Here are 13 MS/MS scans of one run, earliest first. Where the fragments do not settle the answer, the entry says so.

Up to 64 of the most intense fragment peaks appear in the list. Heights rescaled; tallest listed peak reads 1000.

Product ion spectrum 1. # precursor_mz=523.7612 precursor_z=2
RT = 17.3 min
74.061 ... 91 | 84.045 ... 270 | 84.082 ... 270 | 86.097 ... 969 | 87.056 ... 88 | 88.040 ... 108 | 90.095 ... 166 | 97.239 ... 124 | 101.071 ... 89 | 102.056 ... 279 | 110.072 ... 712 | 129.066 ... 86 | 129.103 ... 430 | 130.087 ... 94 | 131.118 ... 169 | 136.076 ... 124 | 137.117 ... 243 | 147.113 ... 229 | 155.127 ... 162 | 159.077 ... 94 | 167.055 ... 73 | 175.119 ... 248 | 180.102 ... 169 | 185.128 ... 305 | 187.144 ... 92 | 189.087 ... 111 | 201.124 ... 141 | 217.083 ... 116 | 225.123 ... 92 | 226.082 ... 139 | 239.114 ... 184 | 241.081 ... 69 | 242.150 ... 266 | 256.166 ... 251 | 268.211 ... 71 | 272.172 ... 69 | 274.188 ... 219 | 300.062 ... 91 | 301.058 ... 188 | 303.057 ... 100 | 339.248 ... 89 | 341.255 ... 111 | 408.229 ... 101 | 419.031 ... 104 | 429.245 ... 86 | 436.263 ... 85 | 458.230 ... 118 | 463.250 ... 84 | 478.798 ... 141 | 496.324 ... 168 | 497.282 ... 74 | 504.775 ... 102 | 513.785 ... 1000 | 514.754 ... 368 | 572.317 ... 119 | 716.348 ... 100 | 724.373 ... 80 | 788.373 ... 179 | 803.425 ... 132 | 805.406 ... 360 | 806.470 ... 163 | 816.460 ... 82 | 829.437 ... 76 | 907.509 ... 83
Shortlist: unidentified

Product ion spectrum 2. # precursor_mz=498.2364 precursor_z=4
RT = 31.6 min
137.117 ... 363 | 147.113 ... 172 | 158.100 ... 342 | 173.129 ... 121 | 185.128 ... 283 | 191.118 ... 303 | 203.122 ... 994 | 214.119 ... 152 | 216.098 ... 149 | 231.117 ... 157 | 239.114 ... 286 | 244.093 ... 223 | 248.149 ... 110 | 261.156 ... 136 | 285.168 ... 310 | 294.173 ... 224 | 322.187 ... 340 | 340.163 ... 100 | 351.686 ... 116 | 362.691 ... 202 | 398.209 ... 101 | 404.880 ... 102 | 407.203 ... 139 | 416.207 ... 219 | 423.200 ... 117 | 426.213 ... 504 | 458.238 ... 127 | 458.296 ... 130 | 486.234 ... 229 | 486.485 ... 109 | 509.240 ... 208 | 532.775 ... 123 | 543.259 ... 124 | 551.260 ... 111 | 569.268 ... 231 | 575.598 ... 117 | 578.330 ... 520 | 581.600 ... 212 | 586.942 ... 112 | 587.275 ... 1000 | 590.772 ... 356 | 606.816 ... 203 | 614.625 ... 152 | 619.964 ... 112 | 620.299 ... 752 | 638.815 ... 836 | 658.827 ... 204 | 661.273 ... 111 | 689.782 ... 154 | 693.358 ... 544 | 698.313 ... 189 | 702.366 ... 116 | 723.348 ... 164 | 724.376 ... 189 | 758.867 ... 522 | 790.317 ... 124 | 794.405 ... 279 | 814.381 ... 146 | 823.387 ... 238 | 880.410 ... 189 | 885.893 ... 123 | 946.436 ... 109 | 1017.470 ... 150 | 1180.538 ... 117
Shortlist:
#1 MVNEAEK[Label:13C(6)15N(2)]YADEDEK[Label:13C(6)15N(2)]HR[Label:13C(6)15N(4)] | 99%
Formula: C63[13C]18H126N16[15N]8O31S
Share of listed intensity explained: 49%
What each peak is: 185.128 (y1), 203.122 (a2), 214.119 (internal VN), 216.098 (internal NE-CO), 231.117 (b2), 244.093 (internal NE), 285.168 (y4-H2O^2), 294.173 (y4^2), 322.187 (y2), 351.686 (y5^2), 407.203 (y6-H2O^2), 416.207 (y6^2), 458.296 (y3), 509.240 (y8^2), 587.275 (y14^3), 590.772 (y9^2), 620.299 (y15^3), 658.827 (y10^2), 702.366 (y5), 723.348 (y11^2), 758.867 (y12^2), 814.381 (y6-NH3), 823.387 (y13^2), 880.410 (y14^2), 946.436 (y7), 1017.470 (y8), 1180.538 (y9)

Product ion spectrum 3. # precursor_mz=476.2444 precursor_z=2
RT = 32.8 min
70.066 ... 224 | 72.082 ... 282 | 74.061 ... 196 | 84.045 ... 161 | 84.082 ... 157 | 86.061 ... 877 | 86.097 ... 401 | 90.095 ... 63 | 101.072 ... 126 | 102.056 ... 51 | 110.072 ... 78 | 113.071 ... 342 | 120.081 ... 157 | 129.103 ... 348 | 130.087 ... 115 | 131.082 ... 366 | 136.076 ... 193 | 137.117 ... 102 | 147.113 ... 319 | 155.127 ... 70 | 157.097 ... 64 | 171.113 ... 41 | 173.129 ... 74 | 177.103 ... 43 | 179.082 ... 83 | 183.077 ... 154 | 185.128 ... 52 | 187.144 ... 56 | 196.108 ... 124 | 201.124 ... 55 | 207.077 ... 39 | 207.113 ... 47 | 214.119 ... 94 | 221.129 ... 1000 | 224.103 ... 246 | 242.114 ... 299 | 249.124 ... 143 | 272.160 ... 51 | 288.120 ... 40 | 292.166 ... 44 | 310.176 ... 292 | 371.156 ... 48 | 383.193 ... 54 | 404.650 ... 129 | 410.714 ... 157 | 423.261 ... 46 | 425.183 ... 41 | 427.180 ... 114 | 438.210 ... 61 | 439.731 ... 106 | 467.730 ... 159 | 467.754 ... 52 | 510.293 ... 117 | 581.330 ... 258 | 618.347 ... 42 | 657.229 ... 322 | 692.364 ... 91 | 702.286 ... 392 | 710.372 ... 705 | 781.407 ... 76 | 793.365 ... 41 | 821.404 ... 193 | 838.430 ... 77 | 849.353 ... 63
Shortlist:
#1 [Acetyl]-AQEASIYK | 90%
Formula: C42H66N10O15
Share of listed intensity explained: 53%
From protein: 2-hydroxyacyl-CoA lyase (Hacl, Q7K3B7)
What each peak is: 84.045 (imm. E-H2O), 84.082 (imm. K-NH3), 86.061 (a1), 86.097 (imm. L/I), 101.072 (imm. Q), 102.056 (imm. E), 129.103 (y1-H2O), 130.087 (y1-NH3), 136.076 (imm. Y), 147.113 (y1), 173.129 (internal SI-CO), 201.124 (internal SI), 214.119 (a2), 224.103 (b2-H2O), 242.114 (b2), 272.160 (internal ASI), 288.120 (internal EAS), 292.166 (y2-H2O), 310.176 (y2), 371.156 (b3), 410.714 (y7-H2O^2), 423.261 (y3), 467.730 (precursor-NH3^2), 510.293 (y4), 581.330 (y5), 692.364 (y6-H2O), 710.372 (y6), 821.404 (y7-NH3), 838.430 (y7)

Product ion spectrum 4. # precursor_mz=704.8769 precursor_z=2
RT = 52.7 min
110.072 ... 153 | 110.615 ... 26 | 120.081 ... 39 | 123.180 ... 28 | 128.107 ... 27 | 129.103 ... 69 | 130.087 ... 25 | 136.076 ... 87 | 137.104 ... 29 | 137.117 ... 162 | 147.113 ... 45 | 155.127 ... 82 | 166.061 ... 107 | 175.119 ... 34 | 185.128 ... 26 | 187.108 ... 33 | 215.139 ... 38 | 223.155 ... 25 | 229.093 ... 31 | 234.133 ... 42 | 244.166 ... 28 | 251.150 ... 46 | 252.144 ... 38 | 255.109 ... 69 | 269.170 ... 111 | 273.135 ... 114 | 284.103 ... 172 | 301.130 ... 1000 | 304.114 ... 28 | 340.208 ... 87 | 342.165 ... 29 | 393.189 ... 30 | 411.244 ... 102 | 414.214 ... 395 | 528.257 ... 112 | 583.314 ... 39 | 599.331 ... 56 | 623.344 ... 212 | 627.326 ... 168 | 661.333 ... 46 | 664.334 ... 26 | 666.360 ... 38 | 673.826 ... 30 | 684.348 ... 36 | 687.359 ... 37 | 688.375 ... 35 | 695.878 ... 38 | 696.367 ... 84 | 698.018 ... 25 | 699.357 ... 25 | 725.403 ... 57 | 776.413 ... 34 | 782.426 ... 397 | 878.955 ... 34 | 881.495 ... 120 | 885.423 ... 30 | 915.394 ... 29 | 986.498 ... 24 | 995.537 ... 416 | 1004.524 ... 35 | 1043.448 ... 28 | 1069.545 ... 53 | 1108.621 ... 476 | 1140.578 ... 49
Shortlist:
#1 YHINVGGGSIAANK[Label:13C(6)15N(2)] | 99%
Formula: C55[13C]6H97N17[15N]2O19
Share of listed intensity explained: 76%
What each peak is: 110.072 (imm. H), 136.076 (imm. Y), 137.117 (y1-H2O), 155.127 (y1), 185.128 (internal IA), 223.155 (internal HI-CO), 251.150 (internal HI), 252.144 (y2-NH3), 269.170 (y2), 273.135 (a2), 301.130 (b2), 340.208 (y3), 411.244 (y4), 414.214 (b3), 528.257 (b4), 599.331 (a5), 623.344 (y13^2), 627.326 (b5), 684.348 (b6), 696.367 (precursor-NH3^2), 725.403 (y8), 782.426 (y9), 881.495 (y10), 885.423 (b9), 995.537 (y11), 1069.545 (b11), 1108.621 (y12), 1140.578 (b12)

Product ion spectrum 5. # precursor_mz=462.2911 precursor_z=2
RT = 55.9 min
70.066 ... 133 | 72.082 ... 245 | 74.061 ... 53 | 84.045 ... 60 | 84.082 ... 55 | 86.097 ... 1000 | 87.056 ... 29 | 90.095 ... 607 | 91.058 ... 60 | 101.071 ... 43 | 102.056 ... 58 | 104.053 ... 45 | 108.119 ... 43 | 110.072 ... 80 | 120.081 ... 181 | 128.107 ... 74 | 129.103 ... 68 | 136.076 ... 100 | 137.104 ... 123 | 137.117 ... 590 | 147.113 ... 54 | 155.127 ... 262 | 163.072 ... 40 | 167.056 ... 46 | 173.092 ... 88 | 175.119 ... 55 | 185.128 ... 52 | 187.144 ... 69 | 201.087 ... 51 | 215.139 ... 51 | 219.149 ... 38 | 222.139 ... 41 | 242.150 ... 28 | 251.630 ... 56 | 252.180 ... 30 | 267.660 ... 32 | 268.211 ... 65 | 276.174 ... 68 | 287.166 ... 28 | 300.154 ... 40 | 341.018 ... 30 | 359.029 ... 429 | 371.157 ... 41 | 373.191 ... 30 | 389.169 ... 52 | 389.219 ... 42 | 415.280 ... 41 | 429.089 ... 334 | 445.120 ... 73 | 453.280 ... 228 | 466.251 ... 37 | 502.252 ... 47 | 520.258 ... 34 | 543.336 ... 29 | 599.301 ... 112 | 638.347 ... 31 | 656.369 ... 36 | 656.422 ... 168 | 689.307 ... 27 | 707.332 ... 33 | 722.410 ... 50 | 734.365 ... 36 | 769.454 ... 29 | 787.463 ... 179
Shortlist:
#1 K[Label:13C(6)15N(2)]MLQFIK[Label:13C(6)15N(2)] | 90%
Formula: C31[13C]12H74N6[15N]4O9S
Share of listed intensity explained: 44%
From protein: Phosphoacetylglucosamine mutase (nst, Q9VTZ4)
What each peak is: 84.045 (imm. Q-NH3), 86.097 (imm. L/I), 101.071 (imm. Q), 104.053 (imm. M), 120.081 (imm. F), 137.117 (y1-H2O), 155.127 (y1), 268.211 (y2), 373.191 (internal MLQ), 389.219 (internal LQF), 415.280 (y3), 453.280 (precursor-H2O^2), 520.258 (internal MLQF), 543.336 (y4), 656.369 (b5), 656.422 (y5), 769.454 (b6), 787.463 (y6)

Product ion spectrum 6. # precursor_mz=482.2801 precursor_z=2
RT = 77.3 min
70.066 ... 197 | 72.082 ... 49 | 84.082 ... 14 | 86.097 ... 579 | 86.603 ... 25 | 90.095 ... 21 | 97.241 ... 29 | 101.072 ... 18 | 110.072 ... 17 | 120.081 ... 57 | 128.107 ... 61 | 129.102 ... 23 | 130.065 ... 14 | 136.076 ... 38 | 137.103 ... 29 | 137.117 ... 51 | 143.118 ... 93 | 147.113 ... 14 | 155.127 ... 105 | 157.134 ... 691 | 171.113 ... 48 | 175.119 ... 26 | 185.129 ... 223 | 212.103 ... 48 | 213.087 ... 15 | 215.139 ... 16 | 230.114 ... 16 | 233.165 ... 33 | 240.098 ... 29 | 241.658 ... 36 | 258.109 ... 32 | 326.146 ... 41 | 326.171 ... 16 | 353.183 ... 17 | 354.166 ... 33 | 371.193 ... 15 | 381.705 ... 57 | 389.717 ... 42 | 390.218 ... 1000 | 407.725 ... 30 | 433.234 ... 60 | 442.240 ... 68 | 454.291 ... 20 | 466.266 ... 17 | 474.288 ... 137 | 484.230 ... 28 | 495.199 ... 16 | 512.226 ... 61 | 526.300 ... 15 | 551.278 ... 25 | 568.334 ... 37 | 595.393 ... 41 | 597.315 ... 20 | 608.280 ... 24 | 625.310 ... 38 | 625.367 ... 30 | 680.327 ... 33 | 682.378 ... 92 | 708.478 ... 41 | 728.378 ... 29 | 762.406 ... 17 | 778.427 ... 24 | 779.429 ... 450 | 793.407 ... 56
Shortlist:
#1 ALPNNWLK[Label:13C(6)15N(2)] | 99%
Formula: C39[13C]6H70N10[15N]2O11
Share of listed intensity explained: 70%
From protein: alpha-glucosidase (CD98hc, A0A0B4KGE4)
What each peak is: 70.066 (imm. P), 86.097 (imm. L/I), 137.117 (y1-H2O), 155.127 (y1), 157.134 (a2), 185.129 (b2), 212.103 (internal PN), 326.146 (internal PNN), 381.705 (y6-NH3^2), 390.218 (y6^2), 454.291 (y3), 512.226 (internal PNNW), 568.334 (y4), 625.310 (internal PNNWL), 682.378 (y5), 762.406 (y6-NH3), 779.429 (y6)

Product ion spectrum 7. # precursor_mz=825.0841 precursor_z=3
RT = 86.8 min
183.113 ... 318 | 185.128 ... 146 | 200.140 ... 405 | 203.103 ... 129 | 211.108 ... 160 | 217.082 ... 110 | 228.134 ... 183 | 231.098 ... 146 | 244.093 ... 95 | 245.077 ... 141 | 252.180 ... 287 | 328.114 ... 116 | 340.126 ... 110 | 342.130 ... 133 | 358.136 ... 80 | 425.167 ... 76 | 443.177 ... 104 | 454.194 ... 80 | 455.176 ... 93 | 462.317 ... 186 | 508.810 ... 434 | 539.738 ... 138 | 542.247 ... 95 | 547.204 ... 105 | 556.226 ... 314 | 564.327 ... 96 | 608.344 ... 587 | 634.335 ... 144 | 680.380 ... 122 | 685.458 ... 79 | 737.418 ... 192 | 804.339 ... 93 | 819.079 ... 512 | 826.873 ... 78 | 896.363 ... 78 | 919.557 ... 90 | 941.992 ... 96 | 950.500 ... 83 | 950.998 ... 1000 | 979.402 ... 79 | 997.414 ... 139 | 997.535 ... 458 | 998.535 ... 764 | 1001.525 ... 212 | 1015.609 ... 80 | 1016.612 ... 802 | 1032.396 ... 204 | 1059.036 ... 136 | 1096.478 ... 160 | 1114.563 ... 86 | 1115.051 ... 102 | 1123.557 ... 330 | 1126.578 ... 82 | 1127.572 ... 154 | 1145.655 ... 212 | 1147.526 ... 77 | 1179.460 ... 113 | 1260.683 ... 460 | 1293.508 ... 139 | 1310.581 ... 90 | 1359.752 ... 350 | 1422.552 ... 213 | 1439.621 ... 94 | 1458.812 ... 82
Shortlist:
#1 QVEDTPDETVVDEPSFSK[Label:13C(6)15N(2)]PLPK[Label:13C(6)15N(2)] | 99%
Formula: C96[13C]12H169N21[15N]4O40
Share of listed intensity explained: 63%
What each peak is: 200.140 (a2), 203.103 (internal ET-CO), 211.108 (b2-NH3), 217.082 (internal DT), 228.134 (b2), 231.098 (internal ET), 245.077 (internal ED), 252.180 (y2), 342.130 (internal PDE), 443.177 (internal EDTP), 454.194 (b4-H2O), 455.176 (b4-NH3), 462.317 (y4), 508.810 (y9^2), 542.247 (internal PDETV), 556.226 (b5-NH3), 564.327 (y10-H2O^2), 680.380 (y12^2), 685.458 (y6), 819.079 (precursor-H2O^3), 896.363 (b8-H2O), 919.557 (y8), 941.992 (y17-H2O^2), 950.998 (y17^2), 997.414 (b9-H2O), 1001.525 (y18^2), 1016.612 (y9), 1059.036 (y19^2), 1096.478 (b10-H2O), 1115.051 (y20-NH3^2), 1123.557 (y20^2), 1145.655 (y10), 1260.683 (y11), 1310.581 (b12-H2O), 1359.752 (y12), 1439.621 (b13-H2O), 1458.812 (y13)

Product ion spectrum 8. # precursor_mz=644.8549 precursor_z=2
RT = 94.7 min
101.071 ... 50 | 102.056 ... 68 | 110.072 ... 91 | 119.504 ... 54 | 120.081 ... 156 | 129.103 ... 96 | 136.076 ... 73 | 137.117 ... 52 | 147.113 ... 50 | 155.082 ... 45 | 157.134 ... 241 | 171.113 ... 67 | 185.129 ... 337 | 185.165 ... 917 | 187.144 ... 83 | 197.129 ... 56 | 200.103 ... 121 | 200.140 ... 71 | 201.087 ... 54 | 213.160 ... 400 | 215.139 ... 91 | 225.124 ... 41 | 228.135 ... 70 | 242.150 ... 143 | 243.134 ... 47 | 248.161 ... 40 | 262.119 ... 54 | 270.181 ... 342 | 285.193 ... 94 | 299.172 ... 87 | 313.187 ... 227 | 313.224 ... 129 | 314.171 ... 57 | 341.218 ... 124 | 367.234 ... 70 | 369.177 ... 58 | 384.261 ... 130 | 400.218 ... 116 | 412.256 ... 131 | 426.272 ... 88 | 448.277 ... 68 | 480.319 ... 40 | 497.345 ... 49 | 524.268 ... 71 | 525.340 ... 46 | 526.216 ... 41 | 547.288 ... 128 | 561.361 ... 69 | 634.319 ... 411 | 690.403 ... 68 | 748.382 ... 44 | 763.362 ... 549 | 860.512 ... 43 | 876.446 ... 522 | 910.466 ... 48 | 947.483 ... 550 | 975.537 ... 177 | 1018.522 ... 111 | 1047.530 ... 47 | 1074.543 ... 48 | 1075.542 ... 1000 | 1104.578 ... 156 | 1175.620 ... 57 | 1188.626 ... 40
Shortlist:
#1 LAEN[Deamidated]GLELSLTK | 90%
Formula: C56H97N13O21
Share of listed intensity explained: 16%
What each peak is: 102.056 (imm. E), 129.103 (y1-H2O), 147.113 (y1), 157.134 (a2), 185.129 (b2), 248.161 (y2), 314.171 (b3), 448.277 (y4), 561.361 (y5), 690.403 (y6), 860.512 (y8), 975.537 (y9), 1104.578 (y10), 1175.620 (y11)

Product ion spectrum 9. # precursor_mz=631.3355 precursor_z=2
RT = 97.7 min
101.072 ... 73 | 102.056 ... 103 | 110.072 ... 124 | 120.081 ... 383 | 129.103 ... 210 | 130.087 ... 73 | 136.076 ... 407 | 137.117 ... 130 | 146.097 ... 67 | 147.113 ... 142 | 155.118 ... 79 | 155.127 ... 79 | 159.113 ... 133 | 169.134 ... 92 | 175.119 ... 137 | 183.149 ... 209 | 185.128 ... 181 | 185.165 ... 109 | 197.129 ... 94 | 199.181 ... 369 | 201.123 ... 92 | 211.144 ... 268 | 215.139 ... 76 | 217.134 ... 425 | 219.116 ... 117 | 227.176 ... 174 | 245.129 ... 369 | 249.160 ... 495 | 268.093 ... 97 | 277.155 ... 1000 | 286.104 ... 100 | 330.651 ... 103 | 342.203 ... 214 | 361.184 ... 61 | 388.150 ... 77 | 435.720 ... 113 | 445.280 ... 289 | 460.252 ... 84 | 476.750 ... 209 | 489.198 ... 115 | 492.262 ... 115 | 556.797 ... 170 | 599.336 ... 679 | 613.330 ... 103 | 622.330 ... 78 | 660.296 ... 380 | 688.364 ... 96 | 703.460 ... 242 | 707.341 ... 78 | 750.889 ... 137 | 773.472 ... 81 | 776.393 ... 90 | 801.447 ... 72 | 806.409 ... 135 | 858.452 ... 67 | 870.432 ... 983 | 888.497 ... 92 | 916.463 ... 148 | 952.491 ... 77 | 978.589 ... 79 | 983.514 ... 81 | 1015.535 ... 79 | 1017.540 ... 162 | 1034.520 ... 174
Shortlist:
#1 [Delta:H(2)C(2)]-FAEDLRPM[Oxidation]LK | 30%
#2 anything else | 70%
What each peak is: 102.056 (imm. E), 120.081 (imm. F), 129.103 (y1-H2O), 130.087 (y1-NH3), 146.097 (a1), 147.113 (y1), 217.134 (a2), 245.129 (b2), 489.198 (b4), 599.336 (precursor-CH4SO^2), 622.330 (precursor-H2O^2), 773.472 (y6), 888.497 (y7), 1017.540 (y8)

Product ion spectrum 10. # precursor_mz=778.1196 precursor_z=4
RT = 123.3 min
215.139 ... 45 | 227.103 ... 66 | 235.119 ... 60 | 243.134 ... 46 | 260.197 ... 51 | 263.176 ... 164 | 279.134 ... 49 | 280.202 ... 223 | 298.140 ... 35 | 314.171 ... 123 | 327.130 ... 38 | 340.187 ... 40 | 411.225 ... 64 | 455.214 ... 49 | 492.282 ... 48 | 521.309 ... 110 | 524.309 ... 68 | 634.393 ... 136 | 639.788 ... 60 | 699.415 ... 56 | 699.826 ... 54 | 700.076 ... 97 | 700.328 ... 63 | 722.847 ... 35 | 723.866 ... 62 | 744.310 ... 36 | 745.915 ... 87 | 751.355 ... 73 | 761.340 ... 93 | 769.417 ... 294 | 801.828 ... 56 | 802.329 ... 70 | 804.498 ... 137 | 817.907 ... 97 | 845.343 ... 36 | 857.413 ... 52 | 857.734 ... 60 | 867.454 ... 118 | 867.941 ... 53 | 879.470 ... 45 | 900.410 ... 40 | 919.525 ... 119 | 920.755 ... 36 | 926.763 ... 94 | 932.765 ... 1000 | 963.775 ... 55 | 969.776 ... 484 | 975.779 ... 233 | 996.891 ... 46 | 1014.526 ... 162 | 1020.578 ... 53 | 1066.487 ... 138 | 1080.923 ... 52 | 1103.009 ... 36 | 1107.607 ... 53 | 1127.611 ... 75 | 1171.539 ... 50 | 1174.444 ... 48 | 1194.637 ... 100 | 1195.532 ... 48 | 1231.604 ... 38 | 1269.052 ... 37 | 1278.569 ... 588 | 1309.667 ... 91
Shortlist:
#1 AIEPELDHC[Nethylmaleimide]NEVSTHDSSTN[Deamidated]GLINFIK | 98%
Formula: C133H205N35O49S
Share of listed intensity explained: 42%
From protein: Glucose-6-phosphate isomerase (Pgi, P52029)
What each peak is: 260.197 (y2), 314.171 (b3), 340.187 (internal IEP), 411.225 (b4), 455.214 (internal PELD), 521.309 (y4), 634.393 (y5), 699.826 (y24^4), 700.076 (y24^4 iso1), 700.328 (y24^4 iso2), 723.866 (y13^2), 804.498 (y7), 817.907 (y15^2), 900.410 (y23^3), 919.525 (y8), 932.765 (y24^3), 975.779 (y25^3), 1020.578 (y9), 1103.009 (y19^2), 1107.607 (y10), 1171.539 (y20^2), 1194.637 (y11), 1309.667 (y12)

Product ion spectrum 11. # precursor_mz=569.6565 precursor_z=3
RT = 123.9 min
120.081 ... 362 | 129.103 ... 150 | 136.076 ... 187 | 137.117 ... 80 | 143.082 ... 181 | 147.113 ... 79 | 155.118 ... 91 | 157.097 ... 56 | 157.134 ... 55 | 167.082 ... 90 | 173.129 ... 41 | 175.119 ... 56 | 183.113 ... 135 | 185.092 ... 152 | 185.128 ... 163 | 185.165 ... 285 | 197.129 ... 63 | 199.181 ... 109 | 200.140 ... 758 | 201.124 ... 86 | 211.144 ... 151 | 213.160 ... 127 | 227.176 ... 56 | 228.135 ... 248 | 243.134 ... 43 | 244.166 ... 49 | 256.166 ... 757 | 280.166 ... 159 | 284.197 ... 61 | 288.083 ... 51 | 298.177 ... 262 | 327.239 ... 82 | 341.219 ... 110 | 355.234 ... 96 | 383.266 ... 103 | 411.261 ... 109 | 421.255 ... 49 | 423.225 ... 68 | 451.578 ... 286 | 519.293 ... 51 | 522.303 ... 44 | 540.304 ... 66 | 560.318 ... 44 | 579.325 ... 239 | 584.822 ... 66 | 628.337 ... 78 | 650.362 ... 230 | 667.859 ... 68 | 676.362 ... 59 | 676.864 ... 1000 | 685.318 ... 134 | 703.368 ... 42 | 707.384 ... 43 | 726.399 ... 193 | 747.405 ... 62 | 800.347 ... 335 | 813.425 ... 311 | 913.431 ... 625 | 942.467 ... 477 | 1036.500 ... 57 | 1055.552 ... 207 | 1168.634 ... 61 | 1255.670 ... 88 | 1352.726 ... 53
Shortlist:
#1 AAIVPSLIEYAGTHVR[Label:13C(6)15N(4)] | 99%
Formula: C71[13C]6H125N17[15N]4O22
Share of listed intensity explained: 62%
From protein: Vacuolar protein sorting-associated protein 45 (Vps45, Q9VHB5)
What each peak is: 136.076 (imm. Y), 143.082 (b2), 157.097 (internal PS-CO), 167.082 (internal PS-H2O), 173.129 (internal SL-CO), 183.113 (internal SL-H2O), 185.092 (internal PS), 185.128 (y1), 185.165 (internal IV-CO), 197.129 (internal VP), 199.181 (internal LI-CO), 201.124 (internal SL), 213.160 (internal IV), 227.176 (internal LI), 243.134 (internal IE), 256.166 (b3), 280.166 (internal PSL-H2O), 284.197 (y2), 298.177 (internal PSL), 327.239 (a4), 355.234 (b4), 411.261 (internal PSLI), 421.255 (y3), 522.303 (y4), 540.304 (internal PSLIE), 579.325 (y5), 584.822 (y10^2), 628.337 (y11^2), 650.362 (y6), 667.859 (y12-H2O^2), 676.864 (y12^2), 703.368 (internal PSLIEY), 726.399 (y13^2), 813.425 (y7), 942.467 (y8), 1055.552 (y9), 1168.634 (y10), 1255.670 (y11), 1352.726 (y12)

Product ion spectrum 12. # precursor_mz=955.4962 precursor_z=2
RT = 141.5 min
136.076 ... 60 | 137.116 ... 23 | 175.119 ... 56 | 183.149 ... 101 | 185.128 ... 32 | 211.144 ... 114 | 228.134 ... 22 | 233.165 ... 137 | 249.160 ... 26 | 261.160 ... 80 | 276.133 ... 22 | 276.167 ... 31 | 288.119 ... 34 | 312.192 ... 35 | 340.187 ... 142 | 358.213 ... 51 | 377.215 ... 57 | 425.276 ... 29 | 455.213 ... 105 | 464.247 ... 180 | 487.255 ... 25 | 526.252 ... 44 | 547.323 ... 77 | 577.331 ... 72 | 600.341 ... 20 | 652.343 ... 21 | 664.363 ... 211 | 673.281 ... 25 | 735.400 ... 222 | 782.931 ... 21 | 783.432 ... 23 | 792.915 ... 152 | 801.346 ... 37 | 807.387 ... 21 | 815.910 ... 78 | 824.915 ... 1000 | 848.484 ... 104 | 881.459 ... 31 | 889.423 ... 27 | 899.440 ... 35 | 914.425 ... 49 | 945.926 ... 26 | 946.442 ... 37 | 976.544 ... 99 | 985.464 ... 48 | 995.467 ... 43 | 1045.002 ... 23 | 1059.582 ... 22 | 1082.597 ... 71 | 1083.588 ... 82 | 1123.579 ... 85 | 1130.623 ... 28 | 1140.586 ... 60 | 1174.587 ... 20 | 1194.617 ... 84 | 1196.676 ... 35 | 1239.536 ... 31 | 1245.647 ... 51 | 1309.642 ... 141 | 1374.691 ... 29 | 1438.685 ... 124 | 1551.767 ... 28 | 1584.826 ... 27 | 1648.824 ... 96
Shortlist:
#1 FLPLEDAM[Oxidation]QLASLSTTR picked at isotope +1 | 99%
Formula: C83H137N21O28S
Share of listed intensity explained: 78%
From protein: LD29542p (Rbsn-5, Q9VLS5)
What each peak is: 175.119 (y1), 183.149 (internal LP-CO), 185.128 (internal LA), 211.144 (internal LP), 233.165 (a2), 261.160 (b2), 276.167 (y2), 340.187 (internal PLE), 358.213 (b3), 377.215 (y3), 455.213 (internal PLED), 464.247 (y4), 526.252 (internal PLEDA), 577.331 (y5), 600.341 (b5), 664.363 (y6), 735.400 (y7), 792.915 (y15-CH4SO^2), 815.910 (y15-H2O^2), 824.915 (y15^2), 848.484 (y8), 881.459 (y16^2), 976.544 (y9), 1059.582 (y10-CH4SO), 1123.579 (y10), 1130.623 (y11-CH4SO), 1174.587 (b10), 1194.617 (y11), 1245.647 (y12-CH4SO), 1309.642 (y12), 1374.691 (y13-CH4SO), 1438.685 (y13), 1551.767 (y14), 1584.826 (y15-CH4SO), 1648.824 (y15)

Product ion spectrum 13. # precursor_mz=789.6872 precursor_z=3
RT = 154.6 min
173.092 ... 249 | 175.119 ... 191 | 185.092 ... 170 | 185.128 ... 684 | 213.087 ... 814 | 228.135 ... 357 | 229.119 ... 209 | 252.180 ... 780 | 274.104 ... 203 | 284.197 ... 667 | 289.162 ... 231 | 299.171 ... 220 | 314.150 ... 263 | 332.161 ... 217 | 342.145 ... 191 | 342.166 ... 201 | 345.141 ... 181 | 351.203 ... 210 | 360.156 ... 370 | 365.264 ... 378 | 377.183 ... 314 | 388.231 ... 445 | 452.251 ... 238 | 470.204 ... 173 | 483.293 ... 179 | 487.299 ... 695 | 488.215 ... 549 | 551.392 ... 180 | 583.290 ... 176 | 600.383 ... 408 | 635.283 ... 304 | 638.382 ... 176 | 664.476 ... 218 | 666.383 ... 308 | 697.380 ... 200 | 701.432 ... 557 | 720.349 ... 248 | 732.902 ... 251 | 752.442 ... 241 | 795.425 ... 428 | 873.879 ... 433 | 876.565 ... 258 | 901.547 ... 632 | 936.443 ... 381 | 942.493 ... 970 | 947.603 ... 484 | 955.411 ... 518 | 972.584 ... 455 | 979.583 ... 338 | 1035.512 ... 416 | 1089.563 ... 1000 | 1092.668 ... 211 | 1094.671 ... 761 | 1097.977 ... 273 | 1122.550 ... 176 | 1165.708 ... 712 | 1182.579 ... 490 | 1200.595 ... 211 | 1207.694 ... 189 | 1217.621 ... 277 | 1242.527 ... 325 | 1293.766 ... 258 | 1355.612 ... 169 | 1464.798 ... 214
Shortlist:
#1 ATGDLYDEFIDEFMHAC[Nethylmaleimide]VR[Label:13C(6)15N(4)] | 99%
Formula: C98[13C]6H149N21[15N]4O34S2
Share of listed intensity explained: 17%
What each peak is: 173.092 (b2), 185.128 (y1), 284.197 (y2), 345.141 (b4), 583.290 (y4), 720.349 (y5), 873.879 (y13^2), 955.411 (y14^2), 1097.977 (y17^2), 1242.527 (y9), 1355.612 (y10)

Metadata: The sample was sourced from Drosophila melanogaster. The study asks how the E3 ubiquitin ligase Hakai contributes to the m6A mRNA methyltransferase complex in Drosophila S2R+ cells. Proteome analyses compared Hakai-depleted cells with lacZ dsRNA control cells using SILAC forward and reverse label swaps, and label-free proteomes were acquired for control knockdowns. Recorded for this sample: strain: S2R+; material: cells; silac mix: Hakai knockdown (heavy) vs lacZ control knockdown (light), forward. The protease used was trypsin. Spectra from Q Exactive Plus, fragmentation method HCD.